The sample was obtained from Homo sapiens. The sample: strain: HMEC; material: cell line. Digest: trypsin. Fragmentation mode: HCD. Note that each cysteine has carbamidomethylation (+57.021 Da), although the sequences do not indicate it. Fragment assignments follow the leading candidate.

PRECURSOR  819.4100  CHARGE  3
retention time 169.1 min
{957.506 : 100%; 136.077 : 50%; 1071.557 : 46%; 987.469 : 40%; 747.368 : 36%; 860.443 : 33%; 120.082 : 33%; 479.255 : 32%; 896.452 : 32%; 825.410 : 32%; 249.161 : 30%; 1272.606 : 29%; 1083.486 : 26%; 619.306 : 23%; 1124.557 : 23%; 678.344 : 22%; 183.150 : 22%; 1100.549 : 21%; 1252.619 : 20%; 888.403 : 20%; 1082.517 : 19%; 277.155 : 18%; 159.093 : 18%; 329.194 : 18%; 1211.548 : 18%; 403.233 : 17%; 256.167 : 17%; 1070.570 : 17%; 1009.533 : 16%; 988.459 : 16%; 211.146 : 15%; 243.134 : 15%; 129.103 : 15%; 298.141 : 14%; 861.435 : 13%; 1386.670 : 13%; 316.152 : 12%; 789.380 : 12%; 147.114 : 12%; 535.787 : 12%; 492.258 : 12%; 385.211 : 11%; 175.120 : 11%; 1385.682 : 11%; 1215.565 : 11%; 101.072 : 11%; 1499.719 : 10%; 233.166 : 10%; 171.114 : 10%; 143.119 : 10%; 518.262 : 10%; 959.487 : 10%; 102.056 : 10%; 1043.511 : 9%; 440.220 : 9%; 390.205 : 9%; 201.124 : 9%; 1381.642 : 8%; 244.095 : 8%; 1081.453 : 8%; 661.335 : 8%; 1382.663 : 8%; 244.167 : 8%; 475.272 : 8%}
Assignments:
- imm(Q), 101.07
- imm(E), 102.06
- int GL-28, 143.12
- int GL, 171.11
- y1, 175.12
- int PI-28, 183.15
- int PI, 211.15
- b3-17, 298.14
- int TDV, 316.15
- int VLDG, 385.21
- y3, 403.23
- y8(2+), 479.26
- y4, 518.26
- y5, 619.31
- y6, 747.37
- y7, 860.44
- b8, 888.40
- y8, 957.51
- b9, 987.47
- y9, 1071.56
- b10, 1100.55
- b11, 1215.57
- b12, 1272.61
- b13, 1385.68
- b14, 1499.72
Suggested sequence: KAN(+0.98)DITDEVLDGLNPIQTDVER
Confidence in the match: fairly high, 90%
Modifications: deamidation on N3; Elemental formula: C103H170N28O41; Monoisotopic mass: 2455.2078 Da; Precursor error: +0.1 ppm; Explained intensity: 47%; Backbone bonds with an ion: 13 of 21; Protein: Laminin subunit alpha-3 (LAMA3, Q16787); Location: 2294-2315; Taxon: Homo sapiens; Residues whose order the peaks leave open: K1-E8, V20-E21